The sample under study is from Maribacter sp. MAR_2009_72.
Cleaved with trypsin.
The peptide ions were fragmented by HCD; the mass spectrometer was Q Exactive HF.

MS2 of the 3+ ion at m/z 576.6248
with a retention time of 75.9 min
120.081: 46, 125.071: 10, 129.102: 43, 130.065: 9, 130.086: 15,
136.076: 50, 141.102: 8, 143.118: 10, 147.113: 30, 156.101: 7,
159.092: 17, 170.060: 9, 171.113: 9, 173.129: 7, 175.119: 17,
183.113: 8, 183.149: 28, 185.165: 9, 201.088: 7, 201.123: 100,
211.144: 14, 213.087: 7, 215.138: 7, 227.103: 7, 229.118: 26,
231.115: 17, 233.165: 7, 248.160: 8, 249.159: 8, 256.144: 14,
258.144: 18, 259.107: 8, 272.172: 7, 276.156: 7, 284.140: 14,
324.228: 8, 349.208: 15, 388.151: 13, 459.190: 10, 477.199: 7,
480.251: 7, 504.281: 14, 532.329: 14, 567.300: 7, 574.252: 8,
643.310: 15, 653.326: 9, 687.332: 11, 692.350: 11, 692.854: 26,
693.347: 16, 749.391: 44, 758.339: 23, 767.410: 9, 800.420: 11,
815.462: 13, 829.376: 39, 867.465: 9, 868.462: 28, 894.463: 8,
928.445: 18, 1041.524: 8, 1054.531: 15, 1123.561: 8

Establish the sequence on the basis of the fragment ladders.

A precursor at m/z 576.6248 with charge 3+ means a neutral mass of 1726.853 Da.

Stepping through the y ions from the C-terminus, beginning from water plus a proton (19.018):
y1 147.113: +128.095 = K
y2 248.160: +101.047 = T
y3 349.208: +101.048 = T
y4 480.251: +131.043 = M
y5 643.310: +163.059 = Y
y6 758.339: +115.029 = D
y7 829.376: +71.037 = A
y8 928.445: +99.069 = V
y9 1041.524: +113.079 = L/I
The last y ion falls 686.34 short of MH+, which corresponds to a gap of unknown composition

b ions read from the N-terminal end; the starting point is a proton (1.007):
b(n) 477.199: +476.192 = a gap of unknown composition
b(n) 574.252: +97.053 = P
b(n) 687.332: +113.080 = L/I
b(n) 800.420: +113.088 = L/I

From these steps alone: {476.192}PLLVADYMTTK. L is written for L/I.

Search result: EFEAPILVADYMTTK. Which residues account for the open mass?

476.192 Da is EFEA, whose residues add up to 476.191.
Peptide mass: 1726.849 Da (calculated).

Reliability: confident, 99%
What each peak is:
120.081 Imm-F
129.102 y1-H2O
130.086 y1-NH3
136.076 Imm-Y
147.113 y1
248.160 y2
259.107 b2-H2O
324.228 int PIL
349.208 y3
388.151 b3-H2O
459.190 b4-H2O
477.199 b4
480.251 y4
574.252 b5
643.310 y5
687.332 b6
758.339 y6
800.420 b7
829.376 y7
928.445 y8
1041.524 y9